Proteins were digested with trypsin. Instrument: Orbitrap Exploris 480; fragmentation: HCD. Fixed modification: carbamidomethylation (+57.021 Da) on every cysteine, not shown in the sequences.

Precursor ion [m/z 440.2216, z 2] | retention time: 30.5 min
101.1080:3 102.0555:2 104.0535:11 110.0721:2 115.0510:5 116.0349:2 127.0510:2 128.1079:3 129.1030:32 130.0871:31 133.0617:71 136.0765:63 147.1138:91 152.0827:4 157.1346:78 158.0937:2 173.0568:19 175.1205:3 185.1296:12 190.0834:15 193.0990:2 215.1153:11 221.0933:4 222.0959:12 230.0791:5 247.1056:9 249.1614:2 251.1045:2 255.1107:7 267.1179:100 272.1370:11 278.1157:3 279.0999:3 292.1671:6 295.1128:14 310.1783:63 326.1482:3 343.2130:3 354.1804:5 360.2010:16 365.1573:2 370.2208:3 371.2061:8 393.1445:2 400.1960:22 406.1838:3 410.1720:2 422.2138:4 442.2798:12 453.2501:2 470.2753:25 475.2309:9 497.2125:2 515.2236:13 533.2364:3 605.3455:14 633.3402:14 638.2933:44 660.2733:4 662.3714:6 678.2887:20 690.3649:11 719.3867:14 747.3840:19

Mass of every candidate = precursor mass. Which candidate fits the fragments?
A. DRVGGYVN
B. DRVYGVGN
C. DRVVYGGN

DRVVYGGN, candidate C. Matched b and y ion counts: 4 for A, 6 for B and 10 for C.

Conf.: 0.99
Fragment ions:
y1-H2O 115.0510
y1-NH3 116.0349
y1 133.0617
imm Y 136.0765
y2-NH3 173.0568
y2 190.0834
y3-NH3 230.0791
y3 247.1056
b2-NH3 255.1107
b2 272.1370
int(YGG) 278.1157
a3 343.2130
b3-NH3 354.1804
b3 371.2061
y4-NH3 393.1445
y4 410.1720
a4 442.2798
b4-NH3 453.2501
b4 470.2753
a5 605.3455
b5 633.3402
a6 662.3714
b6 690.3649
a7 719.3867
b7 747.3840